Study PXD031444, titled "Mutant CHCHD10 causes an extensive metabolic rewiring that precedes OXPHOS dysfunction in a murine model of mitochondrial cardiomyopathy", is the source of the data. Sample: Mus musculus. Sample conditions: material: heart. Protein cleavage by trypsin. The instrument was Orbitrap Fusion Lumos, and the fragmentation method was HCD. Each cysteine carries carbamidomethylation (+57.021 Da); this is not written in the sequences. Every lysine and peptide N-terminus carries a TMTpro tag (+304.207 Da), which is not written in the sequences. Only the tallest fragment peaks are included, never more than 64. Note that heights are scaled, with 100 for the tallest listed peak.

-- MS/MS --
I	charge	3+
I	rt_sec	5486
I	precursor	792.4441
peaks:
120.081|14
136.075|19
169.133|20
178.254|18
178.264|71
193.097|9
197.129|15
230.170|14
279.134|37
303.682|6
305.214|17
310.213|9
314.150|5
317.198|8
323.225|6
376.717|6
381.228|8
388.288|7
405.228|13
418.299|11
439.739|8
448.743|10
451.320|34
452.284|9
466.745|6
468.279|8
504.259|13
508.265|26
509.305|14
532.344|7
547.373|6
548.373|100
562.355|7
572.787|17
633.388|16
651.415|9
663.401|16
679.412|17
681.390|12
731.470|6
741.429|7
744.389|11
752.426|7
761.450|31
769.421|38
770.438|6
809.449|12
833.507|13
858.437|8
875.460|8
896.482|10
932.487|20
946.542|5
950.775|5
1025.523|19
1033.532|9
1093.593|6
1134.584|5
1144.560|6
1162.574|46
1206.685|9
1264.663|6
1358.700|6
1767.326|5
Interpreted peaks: [(451.320, "y1"), (548.373, "y2"), (663.401, "y3"), (833.507, "y5"), (452.284, "b1"), (509.305, "b2"), (769.421, "b4"), (932.487, "b5"), (1033.532, "b6"), (1162.574, "b7"), (1358.700, "b9"), (1144.560, "b7-H2O"), (741.429, "a4"), (1134.584, "a7"), (310.213, "internal-PVI"), (120.081, "imm F"), (136.075, "imm Y"), (305.214, "intact tag")]
Call: FGPYYTEPVIAGLDPK
How sure: 0.99
Other contenders: none in contention
Modifications: only the fixed ones | Molecular formula: C101[13C]14H173N19[15N]4O30 | Monoisotopic mass: 2374.3070 Da | Precursor mass error: +1.5 ppm | Explained intensity: 40% | Cleavages seen: 11 of 15 | Source protein: Proteasome subunit beta type-3 (Psmb3, Q9R1P1) | Protein positions: 100-115